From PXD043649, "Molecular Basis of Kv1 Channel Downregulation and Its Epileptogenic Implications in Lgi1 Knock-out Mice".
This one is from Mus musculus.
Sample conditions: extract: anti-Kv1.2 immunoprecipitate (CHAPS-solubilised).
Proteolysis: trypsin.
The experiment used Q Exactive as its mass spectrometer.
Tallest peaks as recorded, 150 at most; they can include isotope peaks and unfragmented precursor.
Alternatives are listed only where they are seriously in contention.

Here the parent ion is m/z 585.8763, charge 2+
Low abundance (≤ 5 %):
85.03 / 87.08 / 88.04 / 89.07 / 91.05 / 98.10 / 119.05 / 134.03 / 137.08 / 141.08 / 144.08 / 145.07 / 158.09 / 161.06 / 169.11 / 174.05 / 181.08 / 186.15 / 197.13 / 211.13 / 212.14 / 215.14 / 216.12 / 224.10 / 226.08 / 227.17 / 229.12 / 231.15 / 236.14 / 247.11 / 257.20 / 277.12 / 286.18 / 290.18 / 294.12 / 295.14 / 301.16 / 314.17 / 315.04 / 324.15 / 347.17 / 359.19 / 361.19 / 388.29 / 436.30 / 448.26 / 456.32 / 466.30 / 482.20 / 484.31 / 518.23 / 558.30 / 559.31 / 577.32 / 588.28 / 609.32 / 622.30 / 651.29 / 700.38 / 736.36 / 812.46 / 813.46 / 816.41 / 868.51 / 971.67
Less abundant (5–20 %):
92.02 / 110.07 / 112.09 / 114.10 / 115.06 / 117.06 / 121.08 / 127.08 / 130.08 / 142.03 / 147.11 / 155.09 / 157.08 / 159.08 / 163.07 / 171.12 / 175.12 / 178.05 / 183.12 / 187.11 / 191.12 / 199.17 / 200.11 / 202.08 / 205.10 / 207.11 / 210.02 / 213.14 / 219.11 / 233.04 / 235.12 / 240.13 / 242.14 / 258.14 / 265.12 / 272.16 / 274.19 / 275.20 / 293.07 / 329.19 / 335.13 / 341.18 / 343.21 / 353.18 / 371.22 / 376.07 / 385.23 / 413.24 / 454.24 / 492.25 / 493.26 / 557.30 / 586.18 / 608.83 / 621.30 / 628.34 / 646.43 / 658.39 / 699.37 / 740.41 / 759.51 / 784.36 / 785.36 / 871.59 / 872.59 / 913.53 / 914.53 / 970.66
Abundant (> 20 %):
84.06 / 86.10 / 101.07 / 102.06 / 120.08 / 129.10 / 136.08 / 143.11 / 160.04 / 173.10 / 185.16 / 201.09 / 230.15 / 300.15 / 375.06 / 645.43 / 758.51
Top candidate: AEVILGSIIKK
Match probability: 0.98
Modifications: none; Elemental formula: C54H99N13O15; Precursor mass error: -0.3 ppm; Matched intensity: 16%; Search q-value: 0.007
Fragment assignments:
imm. L/I 86.10
imm. E 102.06
y2-H2O 257.20
a3 272.16
b3 300.15
b3 M+1 301.16
y3 388.29
b4 413.24
y8++ 436.30
y6 645.43
y6 M+1 646.43
y7 758.51
y7 M+1 759.51
y8 871.59
y8 M+1 872.59
y9 970.66
y9 M+1 971.67